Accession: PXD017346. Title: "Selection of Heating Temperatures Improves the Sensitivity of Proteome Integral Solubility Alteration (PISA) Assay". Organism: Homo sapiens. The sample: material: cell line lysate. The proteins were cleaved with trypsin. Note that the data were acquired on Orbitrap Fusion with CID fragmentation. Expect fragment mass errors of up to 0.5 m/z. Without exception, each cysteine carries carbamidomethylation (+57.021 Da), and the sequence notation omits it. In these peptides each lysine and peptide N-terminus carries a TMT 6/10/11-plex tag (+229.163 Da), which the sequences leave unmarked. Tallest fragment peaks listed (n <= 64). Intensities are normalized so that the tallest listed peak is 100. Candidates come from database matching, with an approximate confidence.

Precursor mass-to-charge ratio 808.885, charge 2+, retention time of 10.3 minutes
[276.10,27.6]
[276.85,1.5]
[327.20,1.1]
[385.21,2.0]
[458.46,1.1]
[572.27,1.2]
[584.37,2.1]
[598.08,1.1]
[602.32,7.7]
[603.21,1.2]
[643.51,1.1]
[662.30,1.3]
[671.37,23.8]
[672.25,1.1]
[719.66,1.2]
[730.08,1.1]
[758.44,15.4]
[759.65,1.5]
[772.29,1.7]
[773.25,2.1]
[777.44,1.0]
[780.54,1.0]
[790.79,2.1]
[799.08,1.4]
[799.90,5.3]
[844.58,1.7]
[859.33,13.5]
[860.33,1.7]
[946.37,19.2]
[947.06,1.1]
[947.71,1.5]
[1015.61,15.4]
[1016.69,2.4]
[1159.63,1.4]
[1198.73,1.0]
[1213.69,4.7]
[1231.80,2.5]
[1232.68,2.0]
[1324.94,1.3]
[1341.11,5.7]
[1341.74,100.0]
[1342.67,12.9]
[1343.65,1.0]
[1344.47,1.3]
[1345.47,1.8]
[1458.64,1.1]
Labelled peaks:
mz,ion
276.10,y2 +PC
602.32,y5 +PTQ
859.33,y7 +PC
946.37,y8 +S
671.37,b4
758.44,b5 +S
1015.61,b7 +PC
1213.69,b9 +PT
1341.74,b10 +Q
584.37,y5-H2O
799.90,precursor-H2O^2+
603.21,y5 iso1
672.25,b4 iso1
860.33,y7 iso1
1016.69,b7 iso1
1342.67,b10 iso1
Interpretation: EVNVSPCPTQPC [99%]
PTMs: only the fixed ones
Chemical formula: C64[13C]4H110N17[15N]O23S2
Explained intensity: 84%
Backbone bonds with an ion: 5 of 11
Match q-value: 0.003
From protein: NPC intracellular cholesterol transporter 2 (NPC2, P61916)
Protein positions: 36-47
Species: Homo sapiens
Precursor neutral mass: 1615.755 Da
Specificity: one end was not made by the enzyme